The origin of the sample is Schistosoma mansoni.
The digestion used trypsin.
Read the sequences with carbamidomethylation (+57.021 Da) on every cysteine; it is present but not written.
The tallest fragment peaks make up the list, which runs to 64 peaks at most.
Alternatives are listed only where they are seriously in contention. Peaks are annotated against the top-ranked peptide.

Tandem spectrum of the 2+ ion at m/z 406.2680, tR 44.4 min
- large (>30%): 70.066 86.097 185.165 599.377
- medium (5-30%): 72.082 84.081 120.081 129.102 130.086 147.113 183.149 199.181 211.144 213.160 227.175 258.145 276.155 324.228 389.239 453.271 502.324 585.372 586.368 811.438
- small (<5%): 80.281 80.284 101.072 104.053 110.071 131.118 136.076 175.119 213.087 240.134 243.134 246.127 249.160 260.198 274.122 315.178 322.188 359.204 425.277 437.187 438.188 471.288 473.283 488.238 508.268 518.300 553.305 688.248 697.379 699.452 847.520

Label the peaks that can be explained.
147.113 y1 +K; 276.155 y2 +E; 389.239 y3 +L; 502.324 y4 +L; 599.377 y5 +P; 213.160 b2 +LV; 129.102 y1-H2O; 130.086 y1-NH3; 258.145 y2-H2O; 185.165 a2; 183.149 internal PL-CO; 199.181 internal LL-CO; 211.144 internal PL; 227.175 internal LL; 243.134 internal LE; 324.228 internal PLL; 453.271 internal PLLE; 70.066 immonium P; 72.082 immonium V; 84.081 immonium K-NH3; 86.097 immonium L/I

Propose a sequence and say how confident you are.
LVPLLEK
How sure: 99%
Alternative assignments: none

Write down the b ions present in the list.
b2.

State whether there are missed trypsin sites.
Count: 0.